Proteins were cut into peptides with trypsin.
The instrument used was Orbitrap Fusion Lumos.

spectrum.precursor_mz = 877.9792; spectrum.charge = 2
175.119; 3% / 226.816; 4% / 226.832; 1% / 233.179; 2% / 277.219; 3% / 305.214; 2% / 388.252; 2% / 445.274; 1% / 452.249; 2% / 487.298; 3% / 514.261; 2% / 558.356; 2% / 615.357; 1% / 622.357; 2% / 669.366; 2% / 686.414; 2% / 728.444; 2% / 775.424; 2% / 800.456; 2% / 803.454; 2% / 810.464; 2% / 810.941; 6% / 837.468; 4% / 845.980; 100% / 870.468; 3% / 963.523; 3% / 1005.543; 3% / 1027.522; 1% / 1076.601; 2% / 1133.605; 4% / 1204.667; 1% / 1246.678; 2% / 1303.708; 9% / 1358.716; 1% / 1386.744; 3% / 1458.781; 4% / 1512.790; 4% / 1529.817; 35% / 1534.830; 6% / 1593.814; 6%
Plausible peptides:
* [+304.2071]-M[+15.9949]GLQNYLQAQIR (confidence 90%)
Mods: a TMTpro tag on the N-terminus and oxidation on M1
Molecular formula: C70[13C]7H128N20[15N]2O22S
Theoretical neutral mass: 1753.9470 Da
Precursor mass error: -1.8 ppm
Bonds covered: 8 of 11
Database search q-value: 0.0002
Fragment annotation: 175.12 [y1] | 305.21 [whole tag] | 445.27 [b2-64] | 452.25 [b1] | 487.30 [y4] | 558.36 [b3-64] | 615.36 [y5] | 622.36 [b3] | 686.41 [b4-64] | 728.44 [y6] | 800.46 [b5-64] | 845.98 [parent-64^2] | 963.52 [b6-64] | 1005.54 [y8] | 1027.52 [b6] | 1076.60 [b7-64] | 1133.61 [y9] | 1204.67 [b8-64] | 1246.68 [y10] | 1303.71 [y11]